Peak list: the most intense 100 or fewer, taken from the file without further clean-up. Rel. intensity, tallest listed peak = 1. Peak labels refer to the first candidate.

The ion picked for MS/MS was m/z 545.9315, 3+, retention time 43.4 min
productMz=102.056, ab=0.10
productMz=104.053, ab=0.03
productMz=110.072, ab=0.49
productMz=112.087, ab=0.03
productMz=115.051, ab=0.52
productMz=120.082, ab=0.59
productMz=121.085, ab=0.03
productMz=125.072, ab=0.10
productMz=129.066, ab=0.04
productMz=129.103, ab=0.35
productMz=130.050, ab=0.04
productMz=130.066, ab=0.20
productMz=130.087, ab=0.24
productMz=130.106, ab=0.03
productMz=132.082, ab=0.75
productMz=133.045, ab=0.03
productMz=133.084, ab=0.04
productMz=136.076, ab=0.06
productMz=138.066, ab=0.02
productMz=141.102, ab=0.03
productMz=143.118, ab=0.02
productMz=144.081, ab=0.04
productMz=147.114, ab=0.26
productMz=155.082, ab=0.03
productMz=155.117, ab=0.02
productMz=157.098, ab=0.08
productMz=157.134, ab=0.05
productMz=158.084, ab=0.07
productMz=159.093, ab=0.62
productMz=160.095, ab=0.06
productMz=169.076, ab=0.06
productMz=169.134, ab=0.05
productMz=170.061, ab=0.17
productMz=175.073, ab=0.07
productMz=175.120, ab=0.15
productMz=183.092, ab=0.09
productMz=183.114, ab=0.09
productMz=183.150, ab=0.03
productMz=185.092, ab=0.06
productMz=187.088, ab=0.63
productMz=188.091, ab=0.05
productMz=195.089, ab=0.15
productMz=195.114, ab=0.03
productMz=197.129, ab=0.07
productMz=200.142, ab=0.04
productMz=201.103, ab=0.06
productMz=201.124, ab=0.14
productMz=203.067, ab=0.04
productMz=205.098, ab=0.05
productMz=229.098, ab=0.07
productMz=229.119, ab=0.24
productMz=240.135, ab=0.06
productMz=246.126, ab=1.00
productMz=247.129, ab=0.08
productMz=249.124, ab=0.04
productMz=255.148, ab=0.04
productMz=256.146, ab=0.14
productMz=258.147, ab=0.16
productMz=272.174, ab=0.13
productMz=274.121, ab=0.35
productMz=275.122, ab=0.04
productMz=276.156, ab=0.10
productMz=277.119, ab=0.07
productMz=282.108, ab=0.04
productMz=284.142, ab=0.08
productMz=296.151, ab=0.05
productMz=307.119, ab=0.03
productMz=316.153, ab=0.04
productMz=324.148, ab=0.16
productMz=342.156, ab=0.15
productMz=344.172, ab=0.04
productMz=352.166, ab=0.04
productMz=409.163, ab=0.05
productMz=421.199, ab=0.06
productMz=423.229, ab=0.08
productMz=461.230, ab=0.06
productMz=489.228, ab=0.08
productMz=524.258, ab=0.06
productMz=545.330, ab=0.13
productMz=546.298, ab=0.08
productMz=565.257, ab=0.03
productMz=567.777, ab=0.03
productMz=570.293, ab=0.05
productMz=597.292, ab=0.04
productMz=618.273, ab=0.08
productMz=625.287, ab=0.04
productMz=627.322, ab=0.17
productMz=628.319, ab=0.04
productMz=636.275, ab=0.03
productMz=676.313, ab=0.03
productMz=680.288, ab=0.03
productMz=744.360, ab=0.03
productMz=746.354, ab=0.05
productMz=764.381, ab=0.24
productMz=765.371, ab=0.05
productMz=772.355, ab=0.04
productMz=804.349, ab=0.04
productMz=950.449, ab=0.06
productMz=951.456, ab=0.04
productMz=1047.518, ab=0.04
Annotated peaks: imm(E) = 102.056; imm(H) = 110.072; imm(F) = 120.082; imm(F)+i = 121.085; y1-H2O = 129.103; y2-NH3²⁺ = 130.066; y1-NH3 = 130.087; y1 = 147.114; SP-CO internal = 157.098; imm(W) = 159.093; imm(W)+i = 160.095; DS-CO internal = 175.073; SP internal = 185.092; HG internal = 195.089; LD-CO internal = 201.124; DS internal = 203.067; GF internal = 205.098; LD internal = 229.119; a2 = 246.126; a2+i = 247.129; FE-CO internal = 249.124; PW-CO internal = 256.146; y2-H2O = 258.147; b2 = 274.121; b2+i = 275.122; y2 = 276.156; FE internal = 277.119; PW internal = 284.142; WH-CO internal = 296.151; LDS internal = 316.153; WH internal = 324.148; HGF internal = 342.156; GFF internal = 352.166; PWH internal = 421.199; y3 = 423.229; HGFF internal = 489.228; y8²⁺ = 524.258; y9²⁺ = 567.777; y4 = 570.293; y10²⁺ = 625.287; y5 = 627.322; y6-H2O = 746.354; y6 = 764.381; y7 = 950.449; y7+i = 951.456; y8 = 1047.518
Proposed peptide: SWLDSPWHGFFEK
Conf.: 0.99
Next best: none in contention
Molecular formula: C80H102N18O20 | Monoisotopic mass: 1634.7518 Da | Mass error: +12.8 ppm | Intensity explained: 61% | Bond coverage: 11 of 12 | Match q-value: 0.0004 | Precursor neutral mass: 1634.773 Da | Order taken from the database: S1-W2

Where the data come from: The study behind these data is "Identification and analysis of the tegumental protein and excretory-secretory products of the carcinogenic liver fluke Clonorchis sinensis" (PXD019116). Organisms in this study: Rattus norvegicus and Clonorchis sinensis. Proteome characterisation of adult Clonorchis sinensis liver flukes, a carcinogenic parasite, to find excretory-secretory products, tegument proteins and outer surface proteins. Three fractions were each analysed once: 6-h culture supernatant, sequentially extracted tegument, and surface-biotinylated proteins purified by streptavidin. Proteins in urea lysis buffer were acetone precipitated, reduced, alkylated and trypsin digested, then desalted on Strata X SPE. NanoLC (EASY-nLC 1000, C18) coupled to an LTQ Orbitrap Elite, data-dependent top-20 HCD. Protease for the digest: trypsin. MS used: LTQ Orbitrap Elite.